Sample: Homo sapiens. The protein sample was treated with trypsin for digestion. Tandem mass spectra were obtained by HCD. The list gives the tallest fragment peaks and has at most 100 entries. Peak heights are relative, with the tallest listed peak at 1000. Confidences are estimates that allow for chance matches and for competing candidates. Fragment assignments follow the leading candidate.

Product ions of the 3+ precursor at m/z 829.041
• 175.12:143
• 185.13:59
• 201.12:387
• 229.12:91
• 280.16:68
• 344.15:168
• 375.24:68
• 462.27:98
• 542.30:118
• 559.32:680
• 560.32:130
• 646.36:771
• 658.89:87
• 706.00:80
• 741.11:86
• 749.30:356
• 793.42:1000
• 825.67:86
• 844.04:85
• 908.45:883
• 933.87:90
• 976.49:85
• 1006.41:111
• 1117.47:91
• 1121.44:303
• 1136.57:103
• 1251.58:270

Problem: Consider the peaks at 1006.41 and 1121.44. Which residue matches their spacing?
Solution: gap=115.03; residue=aspartate (D); residue mass=115.03

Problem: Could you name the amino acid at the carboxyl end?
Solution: Arginine (R).

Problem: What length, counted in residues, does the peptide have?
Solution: Residues: 22.

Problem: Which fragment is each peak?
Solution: {"y1": 175.12, "SL internal": 201.12, "DL internal": 229.12, "y5²⁺": 280.16, "DLD internal": 344.15, "y3": 375.24, "y4": 462.27, "y5-NH3": 542.30, "y5": 559.32, "y6": 646.36, "b7": 749.30, "y7": 793.42, "y8": 908.45, "b9": 1006.41, "b10": 1121.44, "y10": 1136.57, "y11": 1251.58}

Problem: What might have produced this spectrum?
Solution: STKDSDDWADLDDLDFSPSLSR
Reliability: high, 99%
Alternative assignments: -

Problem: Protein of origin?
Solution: Serine/threonine-protein kinase ICK (CILK1, Q9UPZ9), residues 411 to 432.

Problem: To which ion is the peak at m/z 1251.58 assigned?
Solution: Ion y11 is the peak at m/z 1251.58: the last 11 residues (DDLDFSPSLSR), charge 1+.

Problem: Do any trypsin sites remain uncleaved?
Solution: The sequence shows 1: after K3.

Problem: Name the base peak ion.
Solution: Ion y7 is the peak at m/z 793.42: the last 7 residues (FSPSLSR), charge 1+.